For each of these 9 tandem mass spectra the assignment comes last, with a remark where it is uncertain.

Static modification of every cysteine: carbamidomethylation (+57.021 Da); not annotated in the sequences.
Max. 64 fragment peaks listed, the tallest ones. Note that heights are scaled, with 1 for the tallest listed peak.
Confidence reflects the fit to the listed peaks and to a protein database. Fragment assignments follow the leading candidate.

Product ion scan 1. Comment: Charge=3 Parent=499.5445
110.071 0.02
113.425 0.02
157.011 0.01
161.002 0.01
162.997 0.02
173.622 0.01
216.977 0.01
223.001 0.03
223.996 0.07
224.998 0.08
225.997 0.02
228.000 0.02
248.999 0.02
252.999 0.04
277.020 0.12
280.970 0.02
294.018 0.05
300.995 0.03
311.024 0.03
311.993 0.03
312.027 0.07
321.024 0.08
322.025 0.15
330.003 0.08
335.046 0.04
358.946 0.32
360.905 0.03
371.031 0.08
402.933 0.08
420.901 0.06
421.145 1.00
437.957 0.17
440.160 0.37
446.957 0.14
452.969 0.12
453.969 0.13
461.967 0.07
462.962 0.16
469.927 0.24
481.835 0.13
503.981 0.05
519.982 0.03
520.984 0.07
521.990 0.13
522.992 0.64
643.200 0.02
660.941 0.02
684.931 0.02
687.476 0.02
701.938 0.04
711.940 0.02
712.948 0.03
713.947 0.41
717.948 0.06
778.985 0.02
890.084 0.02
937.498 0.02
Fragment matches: none
Rank 1: EFEDGGDEKNNDK
Confidence: tentative, 60%

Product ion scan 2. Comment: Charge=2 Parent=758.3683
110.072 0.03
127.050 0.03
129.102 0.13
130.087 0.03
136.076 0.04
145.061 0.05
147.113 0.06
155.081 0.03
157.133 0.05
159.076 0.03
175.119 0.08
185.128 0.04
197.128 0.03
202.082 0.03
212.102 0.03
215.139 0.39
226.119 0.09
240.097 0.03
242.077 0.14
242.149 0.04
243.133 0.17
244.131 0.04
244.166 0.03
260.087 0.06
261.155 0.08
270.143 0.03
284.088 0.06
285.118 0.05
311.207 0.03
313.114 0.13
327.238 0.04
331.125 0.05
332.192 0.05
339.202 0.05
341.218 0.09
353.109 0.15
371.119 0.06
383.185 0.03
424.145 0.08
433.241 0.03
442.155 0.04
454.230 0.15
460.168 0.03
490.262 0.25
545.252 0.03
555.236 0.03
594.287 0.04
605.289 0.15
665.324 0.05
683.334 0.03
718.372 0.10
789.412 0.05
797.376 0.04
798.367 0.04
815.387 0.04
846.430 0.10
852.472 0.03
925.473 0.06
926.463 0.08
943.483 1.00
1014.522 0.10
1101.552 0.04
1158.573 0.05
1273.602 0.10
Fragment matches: none
Rank 1: no peptide assigned

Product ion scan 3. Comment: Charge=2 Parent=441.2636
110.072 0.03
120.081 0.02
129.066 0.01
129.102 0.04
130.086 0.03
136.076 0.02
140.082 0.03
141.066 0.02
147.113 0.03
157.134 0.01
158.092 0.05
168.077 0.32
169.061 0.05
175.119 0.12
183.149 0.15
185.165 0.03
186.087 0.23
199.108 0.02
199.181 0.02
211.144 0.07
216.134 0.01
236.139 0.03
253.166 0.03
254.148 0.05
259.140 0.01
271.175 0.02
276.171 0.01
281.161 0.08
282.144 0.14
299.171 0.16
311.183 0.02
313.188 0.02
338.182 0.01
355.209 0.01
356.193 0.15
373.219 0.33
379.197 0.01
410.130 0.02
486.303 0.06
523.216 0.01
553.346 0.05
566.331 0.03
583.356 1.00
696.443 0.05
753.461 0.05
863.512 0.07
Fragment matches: y1 = 175.119, y3 = 373.219, y4 = 486.303, y5 = 583.356, y6 = 696.443, y7 = 753.461, b2 = 186.087, b3 = 299.171, y2-NH3 = 259.140, y3-H2O = 355.209, y3-NH3 = 356.193, y5-NH3 = 566.331, b2-H2O = 168.077, b2-NH3 = 169.061, b3-H2O = 281.161, b3-NH3 = 282.144, b4-NH3 = 379.197, a2 = 158.092, a3 = 271.175, IP-CO internal = 183.149, PT internal = 199.108, IP internal = 211.144
Rank 1: QGIPLPTR
Confidence: firm, 99%
Monoisotopic mass: 880.5131 Da
Precursor mass error: -0.5 ppm
Intensity explained: 83%

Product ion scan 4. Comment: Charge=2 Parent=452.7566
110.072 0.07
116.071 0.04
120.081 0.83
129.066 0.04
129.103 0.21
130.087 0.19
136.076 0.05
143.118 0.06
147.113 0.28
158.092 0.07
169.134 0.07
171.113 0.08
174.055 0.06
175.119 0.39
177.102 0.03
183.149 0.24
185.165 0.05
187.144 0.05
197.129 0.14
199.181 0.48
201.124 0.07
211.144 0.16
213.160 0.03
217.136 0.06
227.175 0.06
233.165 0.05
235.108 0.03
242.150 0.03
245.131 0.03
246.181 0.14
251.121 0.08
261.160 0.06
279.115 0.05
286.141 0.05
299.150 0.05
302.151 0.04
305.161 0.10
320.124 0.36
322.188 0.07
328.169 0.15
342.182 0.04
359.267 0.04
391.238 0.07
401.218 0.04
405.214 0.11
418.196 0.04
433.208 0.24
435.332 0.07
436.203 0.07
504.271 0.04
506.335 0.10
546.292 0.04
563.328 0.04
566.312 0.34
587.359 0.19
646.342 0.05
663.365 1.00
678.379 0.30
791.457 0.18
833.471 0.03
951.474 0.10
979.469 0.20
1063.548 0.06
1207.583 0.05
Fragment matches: y1 = 175.119, y2 = 322.188, y4 = 566.312, y5 = 663.365, y7 = 833.471, b2 = 129.066, b3 = 242.150, y1-NH3 = 158.092, y2-NH3 = 305.161, y3-NH3 = 436.203, y5-NH3 = 646.342, PLM internal = 342.182, imm. F = 120.081
Rank 1: AGLPLMFR
Confidence: good, 90%
Monoisotopic mass: 903.5000 Da
Precursor mass error: -1.5 ppm
Intensity explained: 36%

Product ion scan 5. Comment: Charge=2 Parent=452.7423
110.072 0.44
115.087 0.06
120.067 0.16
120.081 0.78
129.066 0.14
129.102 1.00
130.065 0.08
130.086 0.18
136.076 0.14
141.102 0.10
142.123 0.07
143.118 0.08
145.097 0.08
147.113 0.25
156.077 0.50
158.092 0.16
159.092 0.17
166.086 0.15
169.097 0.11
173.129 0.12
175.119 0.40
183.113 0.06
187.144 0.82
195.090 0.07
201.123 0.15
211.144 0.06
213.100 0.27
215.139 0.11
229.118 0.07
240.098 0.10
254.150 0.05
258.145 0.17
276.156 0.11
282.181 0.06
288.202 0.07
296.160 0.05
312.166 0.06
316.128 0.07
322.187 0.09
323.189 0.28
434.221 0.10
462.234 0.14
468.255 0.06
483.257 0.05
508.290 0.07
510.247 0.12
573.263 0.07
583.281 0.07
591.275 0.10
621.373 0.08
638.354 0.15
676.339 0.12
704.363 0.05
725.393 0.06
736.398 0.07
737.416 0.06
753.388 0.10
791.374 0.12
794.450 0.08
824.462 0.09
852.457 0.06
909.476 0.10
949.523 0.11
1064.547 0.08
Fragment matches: none
Rank 1: not identified

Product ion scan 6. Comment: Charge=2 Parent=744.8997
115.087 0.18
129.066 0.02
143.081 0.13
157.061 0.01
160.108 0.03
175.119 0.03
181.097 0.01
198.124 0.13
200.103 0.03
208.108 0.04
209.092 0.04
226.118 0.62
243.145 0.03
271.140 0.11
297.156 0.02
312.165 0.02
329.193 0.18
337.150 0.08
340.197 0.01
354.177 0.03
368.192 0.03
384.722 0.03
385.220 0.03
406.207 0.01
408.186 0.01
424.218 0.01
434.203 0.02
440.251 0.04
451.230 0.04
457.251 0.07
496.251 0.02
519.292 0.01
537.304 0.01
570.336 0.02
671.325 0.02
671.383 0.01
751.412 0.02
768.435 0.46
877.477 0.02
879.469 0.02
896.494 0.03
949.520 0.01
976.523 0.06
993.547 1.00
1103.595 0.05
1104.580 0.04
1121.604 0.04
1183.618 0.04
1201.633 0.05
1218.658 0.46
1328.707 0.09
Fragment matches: none
Rank 1: unassigned

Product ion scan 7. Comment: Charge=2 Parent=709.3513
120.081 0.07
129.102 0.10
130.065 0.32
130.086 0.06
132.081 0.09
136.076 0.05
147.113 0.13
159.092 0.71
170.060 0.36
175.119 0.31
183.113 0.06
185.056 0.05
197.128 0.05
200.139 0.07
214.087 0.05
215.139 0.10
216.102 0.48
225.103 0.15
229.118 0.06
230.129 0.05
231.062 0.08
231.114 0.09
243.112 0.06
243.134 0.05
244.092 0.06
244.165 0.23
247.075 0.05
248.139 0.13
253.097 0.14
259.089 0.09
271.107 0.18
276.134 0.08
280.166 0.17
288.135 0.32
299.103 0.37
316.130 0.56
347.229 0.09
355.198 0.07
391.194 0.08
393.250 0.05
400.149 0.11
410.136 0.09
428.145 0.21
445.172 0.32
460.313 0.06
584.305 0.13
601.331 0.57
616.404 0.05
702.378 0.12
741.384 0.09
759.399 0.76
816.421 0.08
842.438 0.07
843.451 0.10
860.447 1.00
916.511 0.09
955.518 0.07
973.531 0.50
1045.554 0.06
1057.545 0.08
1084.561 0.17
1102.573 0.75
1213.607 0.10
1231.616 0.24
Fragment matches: none
Rank 1: not identified

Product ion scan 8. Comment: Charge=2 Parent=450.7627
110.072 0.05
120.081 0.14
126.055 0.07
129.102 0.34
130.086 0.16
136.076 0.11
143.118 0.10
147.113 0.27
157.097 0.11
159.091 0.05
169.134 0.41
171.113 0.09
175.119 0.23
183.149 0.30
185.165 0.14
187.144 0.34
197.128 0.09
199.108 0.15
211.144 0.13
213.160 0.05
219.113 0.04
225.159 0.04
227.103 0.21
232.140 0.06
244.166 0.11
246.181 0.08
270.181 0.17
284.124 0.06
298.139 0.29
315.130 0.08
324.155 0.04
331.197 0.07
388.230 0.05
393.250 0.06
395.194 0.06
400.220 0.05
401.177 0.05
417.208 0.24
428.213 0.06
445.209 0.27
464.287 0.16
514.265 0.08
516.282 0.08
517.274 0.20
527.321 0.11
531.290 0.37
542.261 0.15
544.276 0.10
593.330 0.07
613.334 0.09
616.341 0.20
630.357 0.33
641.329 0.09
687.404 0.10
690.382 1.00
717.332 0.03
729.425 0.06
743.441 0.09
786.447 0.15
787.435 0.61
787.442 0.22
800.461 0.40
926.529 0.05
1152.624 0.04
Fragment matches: y1 = 147.113, y2 = 246.181, y3 = 393.250, y4 = 464.287, y5 = 593.330, y6 = 690.382, y7 = 787.435, b2 = 211.144, y1-H2O = 129.102, y1-NH3 = 130.086, a2 = 183.149, PEA internal = 298.139, PPE internal = 324.155, PPEA internal = 395.194, PEAF internal = 445.209, PPEAF internal = 542.261, PEAFV internal = 544.276, PPEAFV internal = 641.329, imm. F = 120.081
Rank 1: IPPEAFVK
Confidence: firm, 99%
Monoisotopic mass: 899.5117 Da
Precursor mass error: -0.9 ppm
Intensity explained: 42%
Protein's organism: Spodoptera frugiperda

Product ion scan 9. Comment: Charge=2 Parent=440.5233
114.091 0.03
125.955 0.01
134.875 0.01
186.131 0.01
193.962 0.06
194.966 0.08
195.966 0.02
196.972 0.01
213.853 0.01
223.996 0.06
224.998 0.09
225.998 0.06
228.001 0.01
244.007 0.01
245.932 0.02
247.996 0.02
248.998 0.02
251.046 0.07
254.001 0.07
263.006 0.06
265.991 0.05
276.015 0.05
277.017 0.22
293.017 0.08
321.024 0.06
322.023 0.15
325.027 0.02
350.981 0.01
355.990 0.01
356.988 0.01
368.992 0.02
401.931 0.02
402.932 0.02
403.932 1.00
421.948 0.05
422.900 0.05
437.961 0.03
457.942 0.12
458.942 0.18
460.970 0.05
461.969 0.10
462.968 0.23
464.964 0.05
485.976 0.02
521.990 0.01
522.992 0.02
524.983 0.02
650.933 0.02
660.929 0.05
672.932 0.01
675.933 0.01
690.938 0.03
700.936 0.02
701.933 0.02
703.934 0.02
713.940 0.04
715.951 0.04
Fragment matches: none
Rank 1: no peptide assigned

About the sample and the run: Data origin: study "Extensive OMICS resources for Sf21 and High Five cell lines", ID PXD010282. The study covers Spodoptera frugiperda and Trichoplusia ni. Proteogenomic resource study building genome assemblies and gene predictions for the insect cell lines Sf21 (Spodoptera frugiperda) and High Five (Trichoplusia ni). Deep proteomes of each cell line were acquired to validate predicted genes; there is no experimental treatment. The proteins underwent trypsin digestion. The software merged each recognised isotope cluster into one peak at charge 1.